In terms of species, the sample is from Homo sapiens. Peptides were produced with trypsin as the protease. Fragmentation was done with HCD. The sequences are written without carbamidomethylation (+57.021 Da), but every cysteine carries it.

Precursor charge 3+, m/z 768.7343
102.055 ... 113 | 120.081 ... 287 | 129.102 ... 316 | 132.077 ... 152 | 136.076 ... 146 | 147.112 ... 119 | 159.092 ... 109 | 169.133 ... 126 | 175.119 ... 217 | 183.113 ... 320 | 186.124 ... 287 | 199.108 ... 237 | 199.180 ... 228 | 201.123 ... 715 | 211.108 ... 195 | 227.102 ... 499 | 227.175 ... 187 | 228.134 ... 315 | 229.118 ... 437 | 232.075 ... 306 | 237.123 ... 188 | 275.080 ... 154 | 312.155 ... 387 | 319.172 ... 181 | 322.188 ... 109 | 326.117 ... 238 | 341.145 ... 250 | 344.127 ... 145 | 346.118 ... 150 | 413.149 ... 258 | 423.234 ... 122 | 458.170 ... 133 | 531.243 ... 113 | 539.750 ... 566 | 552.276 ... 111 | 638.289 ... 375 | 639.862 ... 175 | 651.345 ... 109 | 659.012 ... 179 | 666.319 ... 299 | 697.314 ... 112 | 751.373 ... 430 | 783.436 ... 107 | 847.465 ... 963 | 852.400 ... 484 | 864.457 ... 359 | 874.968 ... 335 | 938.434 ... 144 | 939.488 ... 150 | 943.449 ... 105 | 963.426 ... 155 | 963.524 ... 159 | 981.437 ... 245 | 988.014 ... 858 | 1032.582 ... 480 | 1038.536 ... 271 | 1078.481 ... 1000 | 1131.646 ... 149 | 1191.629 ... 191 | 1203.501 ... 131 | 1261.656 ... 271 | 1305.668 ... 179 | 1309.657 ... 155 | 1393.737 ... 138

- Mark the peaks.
  y7: 847.465
y17^2: 988.014
a2: 201.123
y9: 1032.582
b2: 229.118
b3-H2O: 312.155
y15^2: 874.968
F immonium: 120.081
y18^2: 1038.536
int(PEN): 341.145
y1: 175.119
b2-H2O: 211.108
y17^3: 659.012
y11^2: 639.862
y16^2: 939.488
y10: 1131.646
y12: 1393.737
a1: 102.055
int(PENLQD): 697.314
y5: 651.345

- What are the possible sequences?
  EVTPENLQDFVGKPVFTVER
Match confidence: 99%
Lower-ranked matches: none